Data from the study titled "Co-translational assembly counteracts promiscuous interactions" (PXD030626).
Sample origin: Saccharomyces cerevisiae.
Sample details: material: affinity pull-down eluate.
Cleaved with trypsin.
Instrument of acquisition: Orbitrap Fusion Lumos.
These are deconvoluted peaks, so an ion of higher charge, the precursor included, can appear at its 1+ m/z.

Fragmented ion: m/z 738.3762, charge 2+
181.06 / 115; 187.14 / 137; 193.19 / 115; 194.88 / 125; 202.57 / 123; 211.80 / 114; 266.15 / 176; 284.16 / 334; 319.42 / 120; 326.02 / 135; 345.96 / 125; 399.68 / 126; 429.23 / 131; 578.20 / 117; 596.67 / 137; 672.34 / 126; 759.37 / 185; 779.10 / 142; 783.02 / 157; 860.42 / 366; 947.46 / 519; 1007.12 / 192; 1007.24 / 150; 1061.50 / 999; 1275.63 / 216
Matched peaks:
284.16  b3-H2O
672.34  y6
759.37  y7
860.42  y8
947.46  y9
1061.50  y10
1275.63  y12
Proposed sequence: VTTINSTSANNTPR
P(correct): 90%
Modifications: none
Share of listed intensity explained: 53%
Backbone bonds with an ion: 6 of 13
Protein match: Homeostatic regulator of DAG (CRM2, Q12275)
Residues: 94-107
Organism: Saccharomyces cerevisiae